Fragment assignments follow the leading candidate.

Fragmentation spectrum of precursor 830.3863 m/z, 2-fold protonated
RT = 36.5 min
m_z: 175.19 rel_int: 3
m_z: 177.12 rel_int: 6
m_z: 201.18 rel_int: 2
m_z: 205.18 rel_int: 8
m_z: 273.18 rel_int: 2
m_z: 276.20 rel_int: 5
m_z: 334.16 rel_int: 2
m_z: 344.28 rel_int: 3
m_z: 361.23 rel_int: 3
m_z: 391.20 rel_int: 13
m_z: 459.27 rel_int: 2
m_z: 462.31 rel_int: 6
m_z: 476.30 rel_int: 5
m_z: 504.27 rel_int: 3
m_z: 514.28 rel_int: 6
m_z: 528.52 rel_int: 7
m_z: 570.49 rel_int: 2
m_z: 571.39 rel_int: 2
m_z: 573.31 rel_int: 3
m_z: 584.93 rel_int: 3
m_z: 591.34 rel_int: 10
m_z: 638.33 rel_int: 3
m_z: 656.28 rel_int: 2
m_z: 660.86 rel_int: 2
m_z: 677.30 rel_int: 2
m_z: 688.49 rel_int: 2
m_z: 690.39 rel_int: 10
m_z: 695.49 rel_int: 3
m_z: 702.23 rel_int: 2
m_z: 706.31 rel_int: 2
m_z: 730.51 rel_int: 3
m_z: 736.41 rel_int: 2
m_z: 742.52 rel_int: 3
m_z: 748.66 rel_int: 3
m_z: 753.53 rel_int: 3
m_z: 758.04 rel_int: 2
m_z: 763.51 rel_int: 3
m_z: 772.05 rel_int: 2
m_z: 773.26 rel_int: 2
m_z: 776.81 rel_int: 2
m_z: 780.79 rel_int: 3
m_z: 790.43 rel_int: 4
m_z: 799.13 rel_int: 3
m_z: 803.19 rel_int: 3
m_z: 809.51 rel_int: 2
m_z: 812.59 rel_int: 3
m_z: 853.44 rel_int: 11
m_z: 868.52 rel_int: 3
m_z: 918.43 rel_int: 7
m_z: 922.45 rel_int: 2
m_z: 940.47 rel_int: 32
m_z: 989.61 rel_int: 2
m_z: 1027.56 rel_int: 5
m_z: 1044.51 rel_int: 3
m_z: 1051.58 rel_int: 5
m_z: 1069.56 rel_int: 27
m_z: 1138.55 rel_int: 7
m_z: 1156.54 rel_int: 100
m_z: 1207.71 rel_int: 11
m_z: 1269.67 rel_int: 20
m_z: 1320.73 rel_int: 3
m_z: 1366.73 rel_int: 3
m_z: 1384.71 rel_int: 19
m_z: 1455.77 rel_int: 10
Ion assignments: 175.19 -> y1+; 177.12 -> a2+; 205.18 -> b2+; 276.20 -> b3+; 344.28 -> y2-NH3+; 361.23 -> y2+; 391.20 -> b4+; 462.31 -> y3+; 476.30 -> a5+; 504.27 -> b5+; 591.34 -> b6+ or y4+; 690.39 -> y5+; 853.44 -> y6+; 922.45 -> y7-H2O+; 940.47 -> y7+; 1069.56 -> y8+ or b10+; 1138.55 -> y9-H2O+; 1156.54 -> y9+; 1269.67 -> y10+; 1366.73 -> y11-H2O+; 1384.71 -> y11+; 1455.77 -> y12+
Best match: GFADISESYVETWR
Confidence: very strong, 99%
Other candidates: none
PTMs: none
Elemental formula: C75H106N18O25
Theoretical neutral mass: 1658.7577 Da
Error: +0.2 ppm
Matched intensity: 69%
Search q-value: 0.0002
Precursor neutral mass: 1658.758 Da

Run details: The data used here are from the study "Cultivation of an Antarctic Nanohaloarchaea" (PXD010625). The enzyme used for digestion was trypsin. The peptides were measured on Orbitrap Fusion Lumos. Fragments were measured at unit resolution, so match them within 0.5 m/z.